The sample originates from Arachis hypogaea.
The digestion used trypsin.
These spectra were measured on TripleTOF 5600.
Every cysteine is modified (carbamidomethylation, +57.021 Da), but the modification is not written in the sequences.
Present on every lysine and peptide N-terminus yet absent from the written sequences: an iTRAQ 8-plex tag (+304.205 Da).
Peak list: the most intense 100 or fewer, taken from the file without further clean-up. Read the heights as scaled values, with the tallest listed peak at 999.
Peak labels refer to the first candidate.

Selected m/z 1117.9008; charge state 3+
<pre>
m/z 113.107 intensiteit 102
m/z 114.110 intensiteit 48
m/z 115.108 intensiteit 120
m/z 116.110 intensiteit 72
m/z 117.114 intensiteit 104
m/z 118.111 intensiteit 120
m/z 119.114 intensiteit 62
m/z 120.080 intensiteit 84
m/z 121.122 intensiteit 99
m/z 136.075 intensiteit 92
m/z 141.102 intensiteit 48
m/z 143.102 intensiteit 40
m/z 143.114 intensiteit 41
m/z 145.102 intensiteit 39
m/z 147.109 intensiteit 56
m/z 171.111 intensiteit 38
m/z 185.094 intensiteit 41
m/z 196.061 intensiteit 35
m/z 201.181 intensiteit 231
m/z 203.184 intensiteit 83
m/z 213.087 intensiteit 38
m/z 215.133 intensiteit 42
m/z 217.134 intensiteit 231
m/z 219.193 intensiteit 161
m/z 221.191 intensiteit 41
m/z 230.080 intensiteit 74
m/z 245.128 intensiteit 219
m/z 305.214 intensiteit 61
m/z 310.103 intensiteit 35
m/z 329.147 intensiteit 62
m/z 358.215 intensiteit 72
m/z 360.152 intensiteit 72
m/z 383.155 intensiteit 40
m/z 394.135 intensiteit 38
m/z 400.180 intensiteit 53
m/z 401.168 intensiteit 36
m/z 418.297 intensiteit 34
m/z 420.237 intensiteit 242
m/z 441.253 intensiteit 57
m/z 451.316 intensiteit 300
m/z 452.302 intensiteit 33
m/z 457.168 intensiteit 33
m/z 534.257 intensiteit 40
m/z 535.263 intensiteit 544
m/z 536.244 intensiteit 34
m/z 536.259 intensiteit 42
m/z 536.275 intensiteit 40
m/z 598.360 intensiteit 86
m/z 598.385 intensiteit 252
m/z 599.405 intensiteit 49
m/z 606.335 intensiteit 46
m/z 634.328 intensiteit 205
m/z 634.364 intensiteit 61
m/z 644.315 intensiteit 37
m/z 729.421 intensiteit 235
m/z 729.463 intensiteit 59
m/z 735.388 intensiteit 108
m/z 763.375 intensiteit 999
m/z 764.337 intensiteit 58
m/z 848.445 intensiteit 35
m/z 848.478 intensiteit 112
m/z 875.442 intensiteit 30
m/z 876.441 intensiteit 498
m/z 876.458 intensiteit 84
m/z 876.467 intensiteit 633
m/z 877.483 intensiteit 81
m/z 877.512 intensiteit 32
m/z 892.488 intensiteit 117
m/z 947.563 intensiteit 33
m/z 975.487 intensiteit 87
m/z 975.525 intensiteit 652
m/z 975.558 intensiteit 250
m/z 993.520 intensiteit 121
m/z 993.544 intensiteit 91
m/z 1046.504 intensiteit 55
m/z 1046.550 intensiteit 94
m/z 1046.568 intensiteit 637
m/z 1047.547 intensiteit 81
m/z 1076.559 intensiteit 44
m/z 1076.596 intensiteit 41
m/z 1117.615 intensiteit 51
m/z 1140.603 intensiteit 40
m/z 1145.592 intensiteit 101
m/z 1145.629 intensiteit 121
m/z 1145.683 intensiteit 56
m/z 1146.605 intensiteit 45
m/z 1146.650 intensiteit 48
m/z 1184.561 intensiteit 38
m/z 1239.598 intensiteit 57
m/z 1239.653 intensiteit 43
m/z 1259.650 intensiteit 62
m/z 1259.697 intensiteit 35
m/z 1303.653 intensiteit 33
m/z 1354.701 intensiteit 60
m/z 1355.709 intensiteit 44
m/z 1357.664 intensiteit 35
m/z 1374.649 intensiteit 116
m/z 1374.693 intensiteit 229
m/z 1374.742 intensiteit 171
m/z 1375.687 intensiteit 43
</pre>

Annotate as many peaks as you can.
451.32 [y1], 598.39 [y2], 729.42 [y3], 892.49 [y4], 993.54 [y5], 420.24 [b1], 535.26 [b2], 634.33 [b3], 763.38 [b4], 876.46 [b5], 975.53 [b6], 1046.57 [b7], 1145.63 [b8], 1374.69 [b10], 1357.66 [b10-NH3], 606.34 [a3], 171.11 [internal VA], 213.09 [internal DP], 217.13 [internal PF-CO], 245.13 [internal PF], 360.15 [internal DPF], 400.18 [internal AVND], 136.08 [imm(Y)], 305.21 [intact tag], 113.11 [reporter], 114.11 [reporter], 115.11 [reporter], 116.11 [reporter], 117.11 [reporter], 118.11 [reporter], 119.11 [reporter], 121.12 [reporter], 1375.69 [b10 isotope]

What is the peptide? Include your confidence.
DDVELVAVNDPFITTDYM[Oxidation]TYMFK, very strong